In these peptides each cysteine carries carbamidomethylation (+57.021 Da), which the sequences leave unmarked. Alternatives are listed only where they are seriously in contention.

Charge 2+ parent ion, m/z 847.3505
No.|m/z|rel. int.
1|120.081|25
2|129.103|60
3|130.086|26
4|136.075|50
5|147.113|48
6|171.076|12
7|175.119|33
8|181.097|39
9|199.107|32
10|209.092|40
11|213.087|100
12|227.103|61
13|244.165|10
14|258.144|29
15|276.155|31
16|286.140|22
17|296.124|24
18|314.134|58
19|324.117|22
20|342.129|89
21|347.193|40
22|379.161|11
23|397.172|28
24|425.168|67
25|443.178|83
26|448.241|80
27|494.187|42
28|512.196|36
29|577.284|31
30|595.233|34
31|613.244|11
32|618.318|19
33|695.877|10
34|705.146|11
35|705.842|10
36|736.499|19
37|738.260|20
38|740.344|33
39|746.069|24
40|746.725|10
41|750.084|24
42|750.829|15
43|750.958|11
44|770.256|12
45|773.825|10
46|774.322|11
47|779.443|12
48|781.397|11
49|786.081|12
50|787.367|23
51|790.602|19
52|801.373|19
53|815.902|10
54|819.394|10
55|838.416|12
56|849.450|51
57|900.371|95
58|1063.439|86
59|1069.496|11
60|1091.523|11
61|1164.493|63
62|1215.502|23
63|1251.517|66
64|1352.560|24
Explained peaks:
ion	m/z
y1 +K	147.113
y2 +E	276.155
y3 +A	347.193
y4 +T	448.241
y5 +E	577.284
y6 +Y	740.344
y7 +C	900.371
y8 +Y	1063.439
y9 +T	1164.493
y10 +S	1251.517
y11 +T	1352.560
b2 +[+27.9949]-TP	227.103
b3 +D	342.129
b4 +T	443.178
y1-H2O	129.103
y1-NH3	130.086
y2-H2O	258.144
y13-H2O²⁺	773.825
y13-NH3²⁺	774.322
b2-H2O	209.092
b3-H2O	324.117
b4-H2O	425.168
b5-H2O	512.196
b6-H2O	613.244
a2	199.107
a3	314.134
int(PD)	213.087
imm Y	136.075
Potential peptides: {"[+27.9949]-TPDTSTYCYETAEK": "strong"}
Modifications: formylation on the N-terminus
Calculated mass: 1692.6825 Da
Error: +2.3 ppm
From protein: Microtubule-associated protein 1B (MAP1B, P46821)
Species: Homo sapiens
Neutral mass: 1692.686 Da
Order not shown by the fragments: T1-P2

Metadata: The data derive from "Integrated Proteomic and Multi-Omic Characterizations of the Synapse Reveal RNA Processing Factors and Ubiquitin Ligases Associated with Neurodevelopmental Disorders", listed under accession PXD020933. Species listed for the study: Homo sapiens and Mus musculus. The sample: strain: hiPSC-derived induced neurons; material: induced neurons; time: 3 weeks; extract: postsynaptic density fraction. Peptides were produced with trypsin as the protease. For these measurements the instrument was Q Exactive and fragmentation was done by HCD.